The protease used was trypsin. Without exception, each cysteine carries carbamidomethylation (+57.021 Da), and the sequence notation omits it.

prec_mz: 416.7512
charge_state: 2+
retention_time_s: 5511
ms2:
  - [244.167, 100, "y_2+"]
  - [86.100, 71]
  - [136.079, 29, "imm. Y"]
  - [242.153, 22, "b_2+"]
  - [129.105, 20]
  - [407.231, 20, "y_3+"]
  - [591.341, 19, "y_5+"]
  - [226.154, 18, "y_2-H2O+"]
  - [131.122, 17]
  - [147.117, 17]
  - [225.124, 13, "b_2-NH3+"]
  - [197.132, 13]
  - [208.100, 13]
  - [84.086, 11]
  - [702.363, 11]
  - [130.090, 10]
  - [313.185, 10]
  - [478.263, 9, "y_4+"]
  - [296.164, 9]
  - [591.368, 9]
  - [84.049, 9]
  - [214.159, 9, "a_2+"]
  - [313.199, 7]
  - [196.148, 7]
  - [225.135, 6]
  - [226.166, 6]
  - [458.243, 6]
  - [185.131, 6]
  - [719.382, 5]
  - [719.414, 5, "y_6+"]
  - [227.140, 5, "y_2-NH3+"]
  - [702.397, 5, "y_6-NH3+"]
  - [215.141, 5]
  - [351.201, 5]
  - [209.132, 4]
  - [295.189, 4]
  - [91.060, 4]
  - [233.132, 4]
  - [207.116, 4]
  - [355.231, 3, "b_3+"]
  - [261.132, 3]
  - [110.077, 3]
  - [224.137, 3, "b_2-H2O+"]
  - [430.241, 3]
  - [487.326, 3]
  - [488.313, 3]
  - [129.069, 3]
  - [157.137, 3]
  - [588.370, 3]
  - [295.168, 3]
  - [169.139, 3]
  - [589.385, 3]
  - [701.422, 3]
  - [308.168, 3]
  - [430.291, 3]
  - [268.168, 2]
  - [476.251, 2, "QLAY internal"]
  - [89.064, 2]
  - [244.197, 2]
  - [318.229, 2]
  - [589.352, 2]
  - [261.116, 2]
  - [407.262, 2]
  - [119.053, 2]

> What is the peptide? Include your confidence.
LQLAYPK, probability 99%